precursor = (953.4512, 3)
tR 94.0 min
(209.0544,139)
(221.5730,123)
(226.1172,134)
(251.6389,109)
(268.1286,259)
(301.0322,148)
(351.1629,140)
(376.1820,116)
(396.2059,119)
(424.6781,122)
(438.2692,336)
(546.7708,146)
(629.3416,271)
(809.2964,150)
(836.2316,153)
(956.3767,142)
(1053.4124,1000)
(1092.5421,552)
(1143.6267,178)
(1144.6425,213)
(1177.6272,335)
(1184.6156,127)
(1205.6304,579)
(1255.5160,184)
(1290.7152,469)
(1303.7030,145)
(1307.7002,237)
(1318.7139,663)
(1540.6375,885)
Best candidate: FRLPDGTTFGIIPSTTTPFC[+57.0215]AQC[+57.0215]DR
Probability: 90%
Modified residues: carbamidomethylation on C20 and carbamidomethylation on C23 | Molecular formula: C125H192N34O39S2 | Error: -7.3 ppm | Source protein: GTP 3',8-cyclase (moaA, A0A0K2GA69) | Protein's organism: Nitrospira moscoviensis
Ions assigned: 809.30: y6, 956.38: y7, 1053.41: y8, 1255.52: y10, 1540.64: y13, 629.34: b5, 1092.54: b10, 546.77: b10^2, 1205.63: b11, 1318.71: b12, 1177.63: a11, 1290.72: a12

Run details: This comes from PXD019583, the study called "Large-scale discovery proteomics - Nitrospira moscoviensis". Species sampled: Nitrospira moscoviensis. Sample conditions: run type: fraction series; strain: M-1; genome: NZ_CP011801.1; material: cells; medium: NOB mineral salts medium with nitrite; setting: membrane bioreactor, steady state; extract: soluble protein fraction, high pH reversed-phase fractionated; fraction: high pH fraction 8. Proteins were cut into peptides with trypsin. Analysis was carried out on Q Exactive.